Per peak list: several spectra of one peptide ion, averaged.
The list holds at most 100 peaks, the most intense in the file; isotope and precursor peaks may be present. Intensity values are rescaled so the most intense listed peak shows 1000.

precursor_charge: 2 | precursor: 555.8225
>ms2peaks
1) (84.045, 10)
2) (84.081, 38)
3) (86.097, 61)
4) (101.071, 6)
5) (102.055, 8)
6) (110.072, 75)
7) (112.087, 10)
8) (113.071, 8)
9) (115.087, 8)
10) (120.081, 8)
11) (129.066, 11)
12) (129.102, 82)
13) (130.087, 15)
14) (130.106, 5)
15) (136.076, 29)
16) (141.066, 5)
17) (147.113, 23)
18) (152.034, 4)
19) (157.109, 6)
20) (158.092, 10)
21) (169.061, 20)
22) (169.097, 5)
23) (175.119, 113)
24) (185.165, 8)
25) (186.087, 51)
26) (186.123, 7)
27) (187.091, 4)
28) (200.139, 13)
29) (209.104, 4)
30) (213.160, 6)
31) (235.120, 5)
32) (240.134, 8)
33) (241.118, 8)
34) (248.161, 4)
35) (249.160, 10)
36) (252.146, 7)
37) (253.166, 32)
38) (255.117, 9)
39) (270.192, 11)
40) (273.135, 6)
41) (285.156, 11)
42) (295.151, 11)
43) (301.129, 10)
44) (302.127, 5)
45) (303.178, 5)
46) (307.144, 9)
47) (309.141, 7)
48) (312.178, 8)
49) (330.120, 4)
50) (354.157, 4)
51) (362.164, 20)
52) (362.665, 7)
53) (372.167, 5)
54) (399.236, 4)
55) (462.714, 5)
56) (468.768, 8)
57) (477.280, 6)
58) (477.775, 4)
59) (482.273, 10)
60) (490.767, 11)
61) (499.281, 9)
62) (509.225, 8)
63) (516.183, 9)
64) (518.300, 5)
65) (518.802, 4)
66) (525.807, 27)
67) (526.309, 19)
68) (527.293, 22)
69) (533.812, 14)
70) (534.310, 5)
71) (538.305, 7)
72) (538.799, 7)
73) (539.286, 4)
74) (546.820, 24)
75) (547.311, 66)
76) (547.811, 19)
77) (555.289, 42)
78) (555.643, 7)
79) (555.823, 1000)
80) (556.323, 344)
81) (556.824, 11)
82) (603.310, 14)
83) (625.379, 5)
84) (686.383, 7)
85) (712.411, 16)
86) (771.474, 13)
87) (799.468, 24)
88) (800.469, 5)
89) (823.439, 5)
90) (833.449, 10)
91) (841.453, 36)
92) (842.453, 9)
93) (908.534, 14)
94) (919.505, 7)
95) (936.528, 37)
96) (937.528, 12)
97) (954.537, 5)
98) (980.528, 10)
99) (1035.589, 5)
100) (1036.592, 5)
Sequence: IRESVTIHR
Reliability: very high
PTMs: none
Elemental formula: C47H83N17O14
Calculated mass: 1109.6305 Da
Intensity explained: 73%
From protein: Acyl-[acyl-carrier-protein]--UDP-N-acetylglucosamine O-acyltransferase (lpxA, P0A722)
Position in protein: 92-100
Taxon: Escherichia coli
Stretches of unproven order: V5-T6
Peak identities: 175.119 is y1 | 312.178 is y2 | 625.379 is y5 | 712.411 is y6 | 841.453 is y7 | 499.281 is y8²⁺ | 270.192 is b2 | 399.236 is b3 | 686.383 is b6 | 799.468 is b7 | 936.528 is b8 | 468.768 is b8²⁺ | 157.109 is y1-H2O | 158.092 is y1-NH3 | 295.151 is y2-NH3 | 823.439 is y7-H2O | 980.528 is y8-NH3 | 490.767 is y8-NH3²⁺ | 253.166 is b2-NH3 | 919.505 is b8-NH3 | 771.474 is a7 | 908.534 is a8 | 546.820 is precursor-H2O²⁺ | 547.311 is precursor-NH3²⁺ | 555.823 is precursor²⁺ | 84.045 is imm E-H2O | 86.097 is imm L/I | 102.055 is imm E | 110.072 is imm H | 112.087 is imm R-NH3 | 547.811 is precursor-NH3²⁺ 13C | 556.323 is precursor²⁺ 13C | 556.824 is precursor²⁺ 13C2 | 800.469 is b7 13C | 842.453 is y7 13C | 937.528 is b8 13C

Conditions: Species sampled: Escherichia coli. The experiment used HCD for fragmentation.